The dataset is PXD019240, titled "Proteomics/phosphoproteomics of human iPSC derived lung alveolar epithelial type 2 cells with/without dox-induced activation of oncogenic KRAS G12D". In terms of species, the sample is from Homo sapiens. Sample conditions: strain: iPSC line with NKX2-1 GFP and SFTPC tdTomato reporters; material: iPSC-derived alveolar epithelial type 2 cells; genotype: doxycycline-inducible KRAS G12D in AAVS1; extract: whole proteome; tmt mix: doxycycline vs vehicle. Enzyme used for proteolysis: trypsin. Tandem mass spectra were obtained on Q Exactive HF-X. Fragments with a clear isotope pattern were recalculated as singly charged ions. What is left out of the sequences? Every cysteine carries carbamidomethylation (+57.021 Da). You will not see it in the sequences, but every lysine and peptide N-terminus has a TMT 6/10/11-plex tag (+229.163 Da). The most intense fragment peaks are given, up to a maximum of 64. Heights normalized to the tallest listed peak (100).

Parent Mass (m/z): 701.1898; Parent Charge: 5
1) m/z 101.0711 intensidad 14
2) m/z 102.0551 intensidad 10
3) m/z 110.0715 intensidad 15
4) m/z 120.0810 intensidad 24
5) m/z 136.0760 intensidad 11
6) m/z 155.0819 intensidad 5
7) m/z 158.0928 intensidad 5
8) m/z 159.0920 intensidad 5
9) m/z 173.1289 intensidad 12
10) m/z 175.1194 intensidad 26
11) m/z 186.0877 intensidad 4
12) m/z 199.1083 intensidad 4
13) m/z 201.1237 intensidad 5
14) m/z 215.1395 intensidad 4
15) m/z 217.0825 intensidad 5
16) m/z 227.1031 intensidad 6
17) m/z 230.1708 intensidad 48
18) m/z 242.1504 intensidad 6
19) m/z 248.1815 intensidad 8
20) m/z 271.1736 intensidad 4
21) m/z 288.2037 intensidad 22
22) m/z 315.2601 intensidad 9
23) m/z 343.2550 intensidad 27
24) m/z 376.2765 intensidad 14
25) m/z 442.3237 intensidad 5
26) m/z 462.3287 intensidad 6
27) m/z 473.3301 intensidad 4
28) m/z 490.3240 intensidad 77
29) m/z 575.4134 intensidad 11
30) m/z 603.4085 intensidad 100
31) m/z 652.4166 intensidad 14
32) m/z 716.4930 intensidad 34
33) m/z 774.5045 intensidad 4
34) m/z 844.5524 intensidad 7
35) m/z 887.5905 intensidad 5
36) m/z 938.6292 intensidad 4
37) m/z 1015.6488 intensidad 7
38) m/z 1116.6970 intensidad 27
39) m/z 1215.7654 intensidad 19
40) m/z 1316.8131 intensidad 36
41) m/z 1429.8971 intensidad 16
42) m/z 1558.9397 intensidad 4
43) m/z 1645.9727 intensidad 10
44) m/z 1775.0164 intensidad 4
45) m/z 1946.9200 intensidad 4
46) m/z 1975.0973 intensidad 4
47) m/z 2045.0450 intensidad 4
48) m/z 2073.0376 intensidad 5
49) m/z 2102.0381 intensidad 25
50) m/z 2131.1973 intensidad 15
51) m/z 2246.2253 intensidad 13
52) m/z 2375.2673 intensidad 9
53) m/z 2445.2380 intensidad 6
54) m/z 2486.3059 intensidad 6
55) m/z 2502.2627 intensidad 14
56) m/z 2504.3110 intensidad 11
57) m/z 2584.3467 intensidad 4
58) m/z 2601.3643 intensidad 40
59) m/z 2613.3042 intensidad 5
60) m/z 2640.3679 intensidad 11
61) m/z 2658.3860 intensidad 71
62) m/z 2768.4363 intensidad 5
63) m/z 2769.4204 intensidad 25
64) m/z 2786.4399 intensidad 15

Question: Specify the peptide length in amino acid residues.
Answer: Its length is 26 residues.

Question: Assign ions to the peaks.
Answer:
175.1194 y(1)+
288.2037 y(2)+
774.5045 y(4)+
887.5905 y(5)+
1015.6488 y(6)+
1116.6970 y(7)+
1215.7654 y(8)+
1316.8131 y(9)+
1429.8971 y(10)+
1558.9397 y(11)+
1645.9727 y(12)+
1775.0164 y(13)+
1975.0973 y(15)+
2131.1973 y(16)+
2246.2253 y(17)+
2375.2673 y(18)+
2504.3110 y(19)+
2601.3643 y(20)+
2658.3860 y(21)+
2786.4399 y(22)+
343.2550 b(1)+
490.3240 b(2)+
603.4085 b(3)+
716.4930 b(4)+
844.5524 b(5)+
2073.0376 b(16)+
158.0928 y(1)-NH3+
271.1736 y(2)-NH3+
2486.3059 y(19)-H2O+
2584.3467 y(20)-NH3+
2640.3679 y(21)-H2O+
2768.4363 y(22)-H2O+
2769.4204 y(22)-NH3+
315.2601 a(1)+
462.3287 a(2)+
575.4134 a(3)+
2045.0450 a(16)+
155.0819 internal GP
173.1289 internal TV-CO
186.0877 internal QG
199.1083 internal PE-CO
201.1237 internal TV
215.1395 internal LT
217.0825 internal ES
227.1031 internal PE
242.1504 internal LQ
101.0711 Imm-Q
102.0551 Imm-E
120.0810 Imm-F
230.1708 tag ion

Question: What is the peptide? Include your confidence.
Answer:
- LFILQGPEEDREAESELTVTQLKELR, 99%

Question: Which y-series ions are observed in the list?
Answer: y1, y2, y4, y5, y6, y7, y8, y9, y10, y11, y12, y13, y15, y16, y17, y18, y19, y20, y21 and y22.

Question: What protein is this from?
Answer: Kanadaptin (SLC4A1AP, Q9BWU0), residues 217 to 242.